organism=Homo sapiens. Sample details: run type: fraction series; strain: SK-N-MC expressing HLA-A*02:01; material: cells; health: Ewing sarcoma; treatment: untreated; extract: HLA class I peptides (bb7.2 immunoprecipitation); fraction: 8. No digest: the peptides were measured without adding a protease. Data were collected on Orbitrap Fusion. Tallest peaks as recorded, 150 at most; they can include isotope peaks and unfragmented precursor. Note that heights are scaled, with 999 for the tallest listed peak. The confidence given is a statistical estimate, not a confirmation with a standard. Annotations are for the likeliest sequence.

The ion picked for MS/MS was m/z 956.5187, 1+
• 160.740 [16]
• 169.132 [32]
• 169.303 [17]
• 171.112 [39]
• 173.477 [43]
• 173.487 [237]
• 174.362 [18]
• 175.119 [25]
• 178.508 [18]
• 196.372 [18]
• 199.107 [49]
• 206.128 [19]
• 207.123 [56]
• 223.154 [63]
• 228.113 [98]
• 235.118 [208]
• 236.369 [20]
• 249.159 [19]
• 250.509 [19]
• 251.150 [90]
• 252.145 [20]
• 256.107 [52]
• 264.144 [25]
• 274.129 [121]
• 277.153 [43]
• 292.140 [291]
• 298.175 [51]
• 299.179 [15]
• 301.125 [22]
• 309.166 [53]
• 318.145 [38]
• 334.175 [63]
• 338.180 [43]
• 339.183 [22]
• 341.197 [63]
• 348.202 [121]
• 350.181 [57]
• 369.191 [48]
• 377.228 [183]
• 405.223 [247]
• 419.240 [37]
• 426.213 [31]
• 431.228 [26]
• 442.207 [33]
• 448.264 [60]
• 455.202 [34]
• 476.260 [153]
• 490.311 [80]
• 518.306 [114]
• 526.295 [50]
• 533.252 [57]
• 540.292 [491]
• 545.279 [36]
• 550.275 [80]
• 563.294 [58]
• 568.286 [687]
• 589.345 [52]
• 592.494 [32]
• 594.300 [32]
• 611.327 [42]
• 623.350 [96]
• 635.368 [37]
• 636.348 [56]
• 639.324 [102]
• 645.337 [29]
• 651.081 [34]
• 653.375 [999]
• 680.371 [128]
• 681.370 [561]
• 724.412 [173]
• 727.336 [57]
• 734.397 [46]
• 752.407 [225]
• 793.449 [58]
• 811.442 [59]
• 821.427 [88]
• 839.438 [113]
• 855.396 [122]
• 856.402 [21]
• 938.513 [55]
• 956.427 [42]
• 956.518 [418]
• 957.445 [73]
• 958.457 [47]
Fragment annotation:
  526.295 y5
  623.350 y6
  680.371 y7
  793.449 y8
  277.153 b2
  334.175 b3
  431.228 b4
  568.286 b5
  681.370 b6
  752.407 b7
  839.438 b8
  550.275 b5-H2O
  734.397 b7-H2O
  821.427 b8-H2O
  249.159 a2
  540.292 a5
  653.375 a6
  724.412 a7
  811.442 a8
  938.513 prec-H2O
  956.518 prec
  292.140 int(GPH)
  348.202 int(PHI)
  405.223 int(LGPH)
  419.240 int(PHIA)
Suggested sequence: YLGPHIASV
Chance of being right: 0.99
Elemental formula: C45H69N11O12 | Error: -1.4 ppm | Intensity explained: 61% | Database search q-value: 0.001 | Organism: Homo sapiens | Observed mass: 955.511 Da | Residues whose order the peaks leave open: none